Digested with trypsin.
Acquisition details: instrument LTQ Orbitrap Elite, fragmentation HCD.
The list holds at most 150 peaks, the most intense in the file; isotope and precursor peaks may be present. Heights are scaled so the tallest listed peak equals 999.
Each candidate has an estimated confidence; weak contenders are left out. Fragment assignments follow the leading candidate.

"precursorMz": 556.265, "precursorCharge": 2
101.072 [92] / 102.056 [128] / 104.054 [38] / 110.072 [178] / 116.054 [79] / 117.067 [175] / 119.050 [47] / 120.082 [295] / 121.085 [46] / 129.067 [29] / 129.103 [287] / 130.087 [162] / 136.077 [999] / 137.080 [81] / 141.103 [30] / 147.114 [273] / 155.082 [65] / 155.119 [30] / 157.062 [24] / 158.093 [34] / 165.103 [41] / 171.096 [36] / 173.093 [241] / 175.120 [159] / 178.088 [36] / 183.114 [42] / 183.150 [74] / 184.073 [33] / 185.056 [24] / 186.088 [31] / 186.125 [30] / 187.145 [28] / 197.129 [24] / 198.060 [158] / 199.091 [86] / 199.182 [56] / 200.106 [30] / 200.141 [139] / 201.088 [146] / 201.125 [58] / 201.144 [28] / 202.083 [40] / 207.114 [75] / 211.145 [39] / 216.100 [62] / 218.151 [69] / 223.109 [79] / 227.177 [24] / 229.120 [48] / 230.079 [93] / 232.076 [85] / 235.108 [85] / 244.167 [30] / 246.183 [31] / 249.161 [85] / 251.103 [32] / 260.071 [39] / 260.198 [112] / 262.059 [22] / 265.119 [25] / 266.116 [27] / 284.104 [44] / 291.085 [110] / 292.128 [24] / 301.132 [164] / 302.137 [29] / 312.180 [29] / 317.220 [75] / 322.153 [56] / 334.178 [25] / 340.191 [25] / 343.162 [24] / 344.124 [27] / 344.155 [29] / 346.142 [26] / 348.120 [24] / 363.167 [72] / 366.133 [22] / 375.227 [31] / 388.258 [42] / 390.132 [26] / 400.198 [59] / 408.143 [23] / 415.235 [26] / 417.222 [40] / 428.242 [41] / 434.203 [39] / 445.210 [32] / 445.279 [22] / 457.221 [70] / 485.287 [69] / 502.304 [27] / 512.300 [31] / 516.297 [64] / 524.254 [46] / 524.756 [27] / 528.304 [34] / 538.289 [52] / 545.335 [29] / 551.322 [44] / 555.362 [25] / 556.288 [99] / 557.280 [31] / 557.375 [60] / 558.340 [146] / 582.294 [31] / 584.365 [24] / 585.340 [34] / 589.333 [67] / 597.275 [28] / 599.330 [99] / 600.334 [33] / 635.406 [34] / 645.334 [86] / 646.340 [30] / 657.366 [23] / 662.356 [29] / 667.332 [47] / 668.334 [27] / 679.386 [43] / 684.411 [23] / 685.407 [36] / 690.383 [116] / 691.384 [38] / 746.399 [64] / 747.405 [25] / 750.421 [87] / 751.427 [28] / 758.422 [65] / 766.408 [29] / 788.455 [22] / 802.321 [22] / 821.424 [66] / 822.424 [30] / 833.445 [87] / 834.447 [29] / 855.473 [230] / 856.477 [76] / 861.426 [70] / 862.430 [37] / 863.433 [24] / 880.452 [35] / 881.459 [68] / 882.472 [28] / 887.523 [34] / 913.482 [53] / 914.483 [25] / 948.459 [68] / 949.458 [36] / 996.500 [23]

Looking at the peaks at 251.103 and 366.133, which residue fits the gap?
They sit 115.030 apart, and that matches aspartate (D) (residue mass 115.027).

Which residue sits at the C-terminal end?
Arginine [R].

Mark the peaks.
175.120	y1 +R
312.180	y2 +H
512.300	y4 +SL
599.330	y5 +S
746.399	y6 +F
861.426	y7 +D
948.459	y8 +S
251.103	b2 +YS
366.133	b3 +D
158.093	y1-NH3
348.120	b3-H2O
223.109	a2
110.072	immonium H
120.082	immonium F
136.077	immonium Y
121.085	immonium F iso1
137.080	immonium Y iso1
600.334	y5 iso1
747.405	y6 iso1
862.430	y7 iso1
863.433	y7 iso2
949.458	y8 iso1

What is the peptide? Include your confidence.
YSDFSSLHR [0.99]
Further peaks fit a co-eluting peptide: NDNVEYDIK (2+), giving y1 147.114, b2 230.079, y2 260.198, b3 344.124, y3 375.227, y4 538.289, y5 667.332, y6 766.408, y7 880.452